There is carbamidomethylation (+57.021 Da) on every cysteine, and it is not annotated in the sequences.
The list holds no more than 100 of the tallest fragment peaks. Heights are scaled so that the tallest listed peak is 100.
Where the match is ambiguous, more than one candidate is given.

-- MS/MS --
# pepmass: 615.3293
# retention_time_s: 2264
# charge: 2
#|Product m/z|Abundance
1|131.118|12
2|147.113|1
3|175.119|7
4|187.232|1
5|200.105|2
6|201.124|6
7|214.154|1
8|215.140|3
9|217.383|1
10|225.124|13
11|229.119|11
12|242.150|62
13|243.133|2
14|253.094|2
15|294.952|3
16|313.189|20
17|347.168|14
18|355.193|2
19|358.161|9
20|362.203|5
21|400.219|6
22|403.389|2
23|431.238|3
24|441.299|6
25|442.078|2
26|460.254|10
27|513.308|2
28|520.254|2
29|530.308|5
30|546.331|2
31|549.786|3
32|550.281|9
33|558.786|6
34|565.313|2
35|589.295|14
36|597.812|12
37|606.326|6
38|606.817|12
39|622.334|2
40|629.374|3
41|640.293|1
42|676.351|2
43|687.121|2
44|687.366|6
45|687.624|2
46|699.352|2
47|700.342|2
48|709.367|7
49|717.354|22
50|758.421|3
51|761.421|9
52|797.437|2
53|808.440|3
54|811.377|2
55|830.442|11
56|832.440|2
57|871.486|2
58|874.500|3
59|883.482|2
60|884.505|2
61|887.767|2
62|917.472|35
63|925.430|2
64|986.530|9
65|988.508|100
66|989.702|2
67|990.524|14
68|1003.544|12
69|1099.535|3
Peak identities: 175.119 is y1 | 200.105 is int. QA | 201.124 is int. SL | 214.154 is a2 | 215.140 is int. EI-CO | 225.124 is b2-NH3 | 242.150 is b2 | 243.133 is int. EI | 313.189 is b3 | 347.168 is y3 | 400.219 is b4 | 460.254 is y4 | 513.308 is b5 | 549.786 is y10-H2O^2+ | 558.786 is y10^2+ | 589.295 is y5 | 606.326 is prec-H2O^2+ | 606.817 is prec-NH3^2+ | 699.352 is y6-H2O | 717.354 is y6 | 830.442 is y7 | 883.482 is b8 | 917.472 is y8 | 988.508 is y9 | 1099.535 is y10-NH3
Proposed sequence: LQASLQEIGDR (confidence 99%)
PTMs: none
Error: +2.3 ppm
From protein: Centromere/kinetochore protein zw10 homolog (ZW10, O43264)
Order not shown by the fragments: G9-D10

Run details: Species: Homo sapiens. Fragmentation = HCD.